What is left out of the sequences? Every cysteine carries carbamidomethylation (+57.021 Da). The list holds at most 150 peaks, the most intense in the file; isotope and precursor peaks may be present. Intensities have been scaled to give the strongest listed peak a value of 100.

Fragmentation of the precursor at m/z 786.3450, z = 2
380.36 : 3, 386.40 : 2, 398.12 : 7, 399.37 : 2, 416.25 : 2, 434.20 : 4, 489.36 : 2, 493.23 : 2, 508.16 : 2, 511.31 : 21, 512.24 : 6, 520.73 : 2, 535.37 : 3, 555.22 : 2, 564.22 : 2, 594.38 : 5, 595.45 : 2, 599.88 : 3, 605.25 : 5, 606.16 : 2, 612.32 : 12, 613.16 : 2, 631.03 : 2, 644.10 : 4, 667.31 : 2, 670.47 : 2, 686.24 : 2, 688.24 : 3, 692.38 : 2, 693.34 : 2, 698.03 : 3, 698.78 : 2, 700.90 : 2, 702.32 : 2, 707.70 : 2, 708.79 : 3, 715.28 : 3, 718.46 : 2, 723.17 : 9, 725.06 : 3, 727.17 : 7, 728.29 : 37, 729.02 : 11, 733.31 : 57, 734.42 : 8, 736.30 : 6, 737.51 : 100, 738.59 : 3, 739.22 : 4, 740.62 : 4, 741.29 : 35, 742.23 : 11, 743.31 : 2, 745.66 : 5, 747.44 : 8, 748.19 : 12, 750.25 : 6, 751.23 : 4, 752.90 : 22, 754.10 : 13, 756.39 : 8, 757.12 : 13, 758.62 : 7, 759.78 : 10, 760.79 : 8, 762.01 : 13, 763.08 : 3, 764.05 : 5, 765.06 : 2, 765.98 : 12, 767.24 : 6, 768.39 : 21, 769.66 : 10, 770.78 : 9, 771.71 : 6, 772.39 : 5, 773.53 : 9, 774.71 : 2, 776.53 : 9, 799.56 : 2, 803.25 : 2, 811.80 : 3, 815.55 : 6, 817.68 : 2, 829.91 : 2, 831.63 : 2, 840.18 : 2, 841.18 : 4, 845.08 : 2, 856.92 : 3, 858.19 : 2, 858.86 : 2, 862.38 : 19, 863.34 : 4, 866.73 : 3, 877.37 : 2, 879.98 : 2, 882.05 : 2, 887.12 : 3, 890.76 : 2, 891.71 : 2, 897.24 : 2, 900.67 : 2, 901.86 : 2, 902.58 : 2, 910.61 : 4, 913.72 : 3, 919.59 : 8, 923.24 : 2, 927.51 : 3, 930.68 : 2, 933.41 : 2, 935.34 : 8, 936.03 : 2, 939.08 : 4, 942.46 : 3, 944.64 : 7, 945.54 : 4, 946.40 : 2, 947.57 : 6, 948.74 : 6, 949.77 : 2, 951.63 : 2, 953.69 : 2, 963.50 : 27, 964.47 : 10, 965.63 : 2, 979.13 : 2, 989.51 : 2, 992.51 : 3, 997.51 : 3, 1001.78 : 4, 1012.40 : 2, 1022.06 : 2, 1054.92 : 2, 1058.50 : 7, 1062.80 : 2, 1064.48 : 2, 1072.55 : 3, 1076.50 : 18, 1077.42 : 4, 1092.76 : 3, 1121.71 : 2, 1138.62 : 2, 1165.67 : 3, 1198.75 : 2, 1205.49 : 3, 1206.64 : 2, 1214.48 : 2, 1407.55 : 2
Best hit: GS(+79.97)AAELTEPTTGTEK [0.99]
Calculated monoisotopic mass: 1570.6764 Da
Precursor neutral mass: 1570.675 Da
Peak annotations: 398.12 = b5-H3PO4, 434.20 = y4, 511.31 = b6-H3PO4, 512.24 = b6-H3PO4 13C, 535.37 = y5, 612.32 = b7-H3PO4, 613.16 = b7-H3PO4 13C, 715.28 = y7-H2O, 733.31 = y7, 734.42 = y7 13C, 737.51 = prec-H3PO4++, 741.29 = b8-H3PO4, 742.23 = b8-H3PO4 13C, 862.38 = y8, 863.34 = y8 13C, 963.50 = y9, 964.47 = y9 13C, 1058.50 = y10-H2O, 1076.50 = y10, 1077.42 = y10 13C, 1205.49 = y11, 1206.64 = y11 13C, 1407.55 = b14-H2O

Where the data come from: In terms of species, the sample is from Arabidopsis thaliana. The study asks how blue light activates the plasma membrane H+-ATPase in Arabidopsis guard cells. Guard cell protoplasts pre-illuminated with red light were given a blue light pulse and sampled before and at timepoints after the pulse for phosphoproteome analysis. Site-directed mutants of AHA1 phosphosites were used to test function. Experimental condition: material: guard cell protoplasts; extract: phosphopeptides (HAMMOC enrichment). Protease used: trypsin. The experiment used LTQ Orbitrap as its mass spectrometer. MS2 resolution: low (0.5 m/z tolerance).